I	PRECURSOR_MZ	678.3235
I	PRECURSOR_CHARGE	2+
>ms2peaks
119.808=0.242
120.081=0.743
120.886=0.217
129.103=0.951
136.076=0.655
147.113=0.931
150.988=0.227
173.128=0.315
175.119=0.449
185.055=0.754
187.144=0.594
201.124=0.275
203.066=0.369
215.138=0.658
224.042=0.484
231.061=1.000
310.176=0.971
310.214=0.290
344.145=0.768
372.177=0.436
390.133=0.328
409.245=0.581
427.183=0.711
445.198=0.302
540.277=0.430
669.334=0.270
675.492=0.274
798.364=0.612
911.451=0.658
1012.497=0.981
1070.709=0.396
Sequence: DDLTLEEMVYK, very high
Elemental formula: C59H94N12O22S | Monoisotopic mass: 1354.6326 Da | Intensity explained: 72% | Backbone bonds with an ion: 9 of 10 | Species: Bacillus subtilis | Measured neutral mass: 1354.632 Da | Residues whose order the peaks leave open: none
Fragment annotation: {"147.113": "y1 +K", "310.176": "y2 +Y", "409.245": "y3 +V", "540.277": "y4 +M", "669.334": "y5 +E", "798.364": "y6 +E", "911.451": "y7 +L", "1012.497": "y8 +T", "231.061": "b2 +DD", "344.145": "b3 +L", "445.198": "b4 +T", "129.103": "y1-H2O", "427.183": "b4-H2O", "203.066": "a2", "187.144": "internal LT-CO", "215.138": "internal LT", "372.177": "internal LEE", "390.133": "internal EEM", "136.076": "imm. Y"}

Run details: Taxonomy: Bacillus subtilis subsp. subtilis str. 168. Conditions of this sample: strain: 168. The proteins had been digested by trypsin. Recorded on Q Exactive.